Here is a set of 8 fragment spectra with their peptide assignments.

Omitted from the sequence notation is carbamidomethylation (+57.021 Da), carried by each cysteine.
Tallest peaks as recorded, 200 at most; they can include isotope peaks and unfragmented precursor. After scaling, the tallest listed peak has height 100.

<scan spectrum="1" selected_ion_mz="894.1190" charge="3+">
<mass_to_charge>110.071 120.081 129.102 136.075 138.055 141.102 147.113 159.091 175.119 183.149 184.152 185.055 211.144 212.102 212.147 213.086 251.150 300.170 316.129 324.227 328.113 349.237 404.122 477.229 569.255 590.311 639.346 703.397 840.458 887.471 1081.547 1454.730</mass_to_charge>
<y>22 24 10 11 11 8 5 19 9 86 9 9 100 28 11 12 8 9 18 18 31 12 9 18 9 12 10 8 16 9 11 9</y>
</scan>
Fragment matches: y1 = 147.113; y4 = 477.229; y5 = 590.311; y6 = 703.397; y7 = 840.458; y12 = 1454.730; b2 = 211.144; b3 = 324.227; b5 = 639.346; y1-H2O = 129.102; a2 = 183.149; int. PD = 213.086; int. IH = 251.150; int. IW = 300.170; int. WE = 316.129; int. PDD = 328.113; int. PDDLQ = 569.255; immonium H = 110.071; immonium F = 120.081; immonium W = 159.091; a2+i = 184.152; b2+i = 212.147
Possible peptides:
* PLIWEFPDDLQCVNIHLLSNEK: 0.90
Modified residues: only the fixed ones
Order not fixed by the main ion series: P1-L2, W4-E5, F6-L10, Q11-I15, S19-E21

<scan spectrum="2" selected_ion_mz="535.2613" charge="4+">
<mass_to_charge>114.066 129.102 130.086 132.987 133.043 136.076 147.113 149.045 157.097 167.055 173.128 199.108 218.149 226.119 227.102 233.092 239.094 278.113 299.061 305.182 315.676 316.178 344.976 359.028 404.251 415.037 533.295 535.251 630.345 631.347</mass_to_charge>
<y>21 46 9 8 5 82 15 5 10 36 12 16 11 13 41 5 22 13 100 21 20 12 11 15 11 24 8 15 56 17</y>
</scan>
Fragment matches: y1 = 147.113; y2 = 218.149; y3 = 305.182; y4 = 404.251; y5 = 533.295; y6 = 630.345; y6^2 = 315.676; b2 = 278.113; y1-H2O = 129.102; y1-NH3 = 130.086; immonium C(cam) = 133.043; immonium Y = 136.076; y6^2+i = 316.178; y6+i = 631.347
Possible peptides:
* YNKEWDKPSCTVPEVSAK: 0.90
Modified residues: only the fixed ones
From protein: Secreted and transmembrane 1B (Sectm1b, Q6P781)
Specificity: one end was not made by the enzyme
Order not fixed by the main ion series: Y1-N2, K3-V12

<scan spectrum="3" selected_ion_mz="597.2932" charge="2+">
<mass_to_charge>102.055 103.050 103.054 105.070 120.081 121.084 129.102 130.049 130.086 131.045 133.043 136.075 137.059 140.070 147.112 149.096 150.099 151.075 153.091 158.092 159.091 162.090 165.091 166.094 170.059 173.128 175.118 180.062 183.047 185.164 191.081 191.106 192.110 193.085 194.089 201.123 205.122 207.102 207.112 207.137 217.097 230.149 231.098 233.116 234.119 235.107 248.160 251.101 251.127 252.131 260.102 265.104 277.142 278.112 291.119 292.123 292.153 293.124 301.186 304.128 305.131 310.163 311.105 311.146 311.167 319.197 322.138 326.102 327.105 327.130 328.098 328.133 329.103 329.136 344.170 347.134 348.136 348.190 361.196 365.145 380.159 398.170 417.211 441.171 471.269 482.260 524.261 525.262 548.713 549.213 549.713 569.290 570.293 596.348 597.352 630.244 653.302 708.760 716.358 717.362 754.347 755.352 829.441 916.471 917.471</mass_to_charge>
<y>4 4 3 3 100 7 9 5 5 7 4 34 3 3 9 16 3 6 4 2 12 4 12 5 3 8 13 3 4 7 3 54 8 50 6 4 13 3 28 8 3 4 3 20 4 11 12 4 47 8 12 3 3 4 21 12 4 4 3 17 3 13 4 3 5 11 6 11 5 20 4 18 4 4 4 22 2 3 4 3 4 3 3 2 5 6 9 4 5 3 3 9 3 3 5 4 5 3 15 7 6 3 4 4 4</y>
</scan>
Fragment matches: y1 = 147.112; y2 = 248.160; y3 = 319.197; y4 = 482.260; y5 = 569.290; y6 = 716.358; y7 = 829.441; y8 = 916.471; b1 = 131.045; b2 = 278.112; b3 = 365.145; y1-H2O = 129.102; y1-NH3 = 130.086; y2-H2O = 230.149; y3-H2O = 301.186; b2-H2O = 260.102; b3-H2O = 347.134; a1 = 103.050; int. SYA-H2O = 304.128; int. SYA = 322.138; int. FSI = 348.190; int. FSY-H2O = 380.159; int. FSY = 398.170; immonium F = 120.081; immonium Y = 136.075; immonium F+i = 121.084; int. SYA-H2O+i = 305.131; b3-H2O+i = 348.136; y5+i = 570.293; y6+i = 717.362; y8+i = 917.471
Possible peptides:
* [Carbamyl]-SFSIFSYATK: 0.90
Modified residues: carbamylation on the N-terminus
From protein: C-reactive protein (Crp, P48199)
Order not fixed by the main ion series: none

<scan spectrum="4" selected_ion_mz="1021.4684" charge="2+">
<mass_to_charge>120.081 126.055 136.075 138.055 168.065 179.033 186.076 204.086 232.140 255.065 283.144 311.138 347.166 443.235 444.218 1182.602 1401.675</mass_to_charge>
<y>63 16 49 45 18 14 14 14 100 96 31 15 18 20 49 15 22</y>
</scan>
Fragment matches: y2 = 232.140; y3 = 347.166; y4 = 444.218; y13 = 1401.675; b2 = 311.138; a2 = 283.144; immonium F = 120.081; immonium Y = 136.075
Possible peptides:
* FYNSEGYGFGVTLYPN[Deamidated]GR: 0.90
Modified residues: deamidation on N16
From protein: Meprin A subunit alpha (Mep1a, Q64230)
Order not fixed by the main ion series: F1-Y2, N3-E5, G6-Y14, G17-R18

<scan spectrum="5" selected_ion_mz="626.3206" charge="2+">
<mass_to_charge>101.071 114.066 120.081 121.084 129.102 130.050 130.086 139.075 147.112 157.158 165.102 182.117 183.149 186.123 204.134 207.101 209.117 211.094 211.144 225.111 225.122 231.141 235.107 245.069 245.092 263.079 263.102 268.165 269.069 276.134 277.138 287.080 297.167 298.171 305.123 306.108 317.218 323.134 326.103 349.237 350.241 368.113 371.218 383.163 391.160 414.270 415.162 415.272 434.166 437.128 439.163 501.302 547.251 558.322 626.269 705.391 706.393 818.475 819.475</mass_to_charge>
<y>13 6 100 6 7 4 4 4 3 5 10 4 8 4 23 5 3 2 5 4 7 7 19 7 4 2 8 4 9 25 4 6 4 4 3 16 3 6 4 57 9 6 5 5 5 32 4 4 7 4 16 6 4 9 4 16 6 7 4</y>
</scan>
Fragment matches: y1 = 147.112; y2 = 204.134; y3 = 317.218; y4 = 414.270; y5 = 501.302; y6 = 558.322; y7 = 705.391; y8 = 818.475; b2 = 306.108; b3 = 434.166; b4 = 547.251; y1-H2O = 129.102; y1-NH3 = 130.086; y2-H2O = 186.123; int. PL-CO = 183.149; int. PL = 211.144; int. PLG = 268.165; int. FQ = 276.134; immonium Q = 101.071; immonium F = 120.081; immonium F+i = 121.084; int. FQ+i = 277.138; y4+i = 415.272; y7+i = 706.393; y8+i = 819.475
Possible peptides:
* [Carbamyl]-DFQLFGSPLGK: 0.85
* other: 0.15
Modified residues: carbamylation on the N-terminus
Order not fixed by the main ion series: D1-F2

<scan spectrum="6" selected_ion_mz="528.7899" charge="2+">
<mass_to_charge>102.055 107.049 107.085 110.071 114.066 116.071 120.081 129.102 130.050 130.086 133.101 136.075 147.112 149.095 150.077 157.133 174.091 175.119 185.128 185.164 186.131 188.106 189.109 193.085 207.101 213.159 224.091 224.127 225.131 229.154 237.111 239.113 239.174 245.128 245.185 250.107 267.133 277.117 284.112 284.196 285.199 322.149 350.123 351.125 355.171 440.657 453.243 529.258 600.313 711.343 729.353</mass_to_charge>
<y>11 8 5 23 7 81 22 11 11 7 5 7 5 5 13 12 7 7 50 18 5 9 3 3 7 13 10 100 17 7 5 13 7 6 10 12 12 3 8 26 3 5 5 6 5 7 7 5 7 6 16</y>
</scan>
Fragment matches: y1 = 116.071; y2 = 229.154; b2 = 239.113; b4 = 453.243; b5 = 600.313; b6 = 729.353; b3-H2O = 322.149; b6-H2O = 711.343; immonium E = 102.055; immonium H = 110.071; immonium F = 120.081
Possible peptides:
* HTTIFEVLP: 0.99
Modified residues: none
Specificity: one end was not made by the enzyme
Order not fixed by the main ion series: H1-T2, T3-I4

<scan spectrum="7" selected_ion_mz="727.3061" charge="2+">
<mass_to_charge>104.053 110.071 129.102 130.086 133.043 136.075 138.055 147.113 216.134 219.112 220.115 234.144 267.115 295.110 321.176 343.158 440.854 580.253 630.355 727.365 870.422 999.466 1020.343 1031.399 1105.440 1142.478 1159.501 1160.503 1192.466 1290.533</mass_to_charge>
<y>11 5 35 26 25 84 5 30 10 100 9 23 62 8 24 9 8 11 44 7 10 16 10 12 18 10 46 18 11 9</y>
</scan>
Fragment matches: y1 = 147.113; y2 = 234.144; y3 = 321.176; y9 = 999.466; y10 = 1159.501; y10^2 = 580.253; y11 = 1290.533; b2 = 295.110; b8 = 1020.343; y1-H2O = 129.102; y1-NH3 = 130.086; y2-H2O = 216.134; y10-NH3 = 1142.478; a2 = 267.115; immonium M = 104.053; immonium C(cam) = 133.043; immonium Y = 136.075; y10+i = 1160.503
Possible peptides:
* YMCENQATISSK with a sodium ion in place of a proton (+21.982 Da); the site is not settled: 0.90
From protein: Albumin (Alb, P02770)

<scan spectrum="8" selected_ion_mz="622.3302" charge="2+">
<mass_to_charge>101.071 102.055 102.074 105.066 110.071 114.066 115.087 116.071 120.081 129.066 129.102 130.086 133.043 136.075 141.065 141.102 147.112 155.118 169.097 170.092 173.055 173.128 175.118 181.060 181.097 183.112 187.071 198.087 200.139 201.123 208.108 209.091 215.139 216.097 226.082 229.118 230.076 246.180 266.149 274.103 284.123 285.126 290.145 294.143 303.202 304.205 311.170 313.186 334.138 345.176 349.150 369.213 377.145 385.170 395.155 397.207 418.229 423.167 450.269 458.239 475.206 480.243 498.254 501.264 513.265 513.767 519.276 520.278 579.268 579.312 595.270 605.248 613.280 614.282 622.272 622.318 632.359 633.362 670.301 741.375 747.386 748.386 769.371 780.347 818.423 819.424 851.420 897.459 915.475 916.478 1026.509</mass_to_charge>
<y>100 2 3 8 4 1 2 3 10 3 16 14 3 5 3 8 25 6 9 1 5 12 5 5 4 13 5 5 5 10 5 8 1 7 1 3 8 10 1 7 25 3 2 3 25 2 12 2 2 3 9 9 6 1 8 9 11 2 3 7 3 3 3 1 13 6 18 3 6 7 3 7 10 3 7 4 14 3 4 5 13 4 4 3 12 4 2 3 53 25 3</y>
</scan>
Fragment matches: y1 = 147.112; y2 = 246.180; y3 = 303.202; y4 = 418.229; y5 = 519.276; y6 = 632.359; y7 = 747.386; y8 = 818.423; y9 = 915.475; y9^2 = 458.239; b2 = 201.123; y1-H2O = 129.102; y1-NH3 = 130.086; y5-H2O = 501.264; y9-H2O = 897.459; y10-NH3 = 1026.509; y10-H2O^2 = 513.265; b2-H2O = 183.112; b3-H2O = 311.170; b5-NH3 = 480.243; b6-NH3 = 595.270; a2 = 173.128; int. PA-CO = 141.102; int. PA = 169.097; int. DG = 173.055; int. AD = 187.071; int. SQ-H2O = 198.087; int. IT = 215.139; int. SQ = 216.097; int. DI = 229.118; int. TDG = 274.103; int. PAD = 284.123; int. PADI = 397.207; int. PADIT = 498.254; int. PADITD = 613.280; immonium Q = 101.071; immonium Q+i = 102.074; int. PAD+i = 285.126; y3+i = 304.205; y10-H2O^2+i = 513.767; y5+i = 520.278; int. PADITD+i = 614.282; y6+i = 633.362; y7+i = 748.386; y8+i = 819.424; y9+i = 916.478
Possible peptides:
* LSQPADITDGVK: 0.99
Modified residues: none
Specificity: one end was not made by the enzyme
Order not fixed by the main ion series: L1-S2

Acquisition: Species sampled: Rattus norvegicus. Proteins were subjected to digestion with trypsin.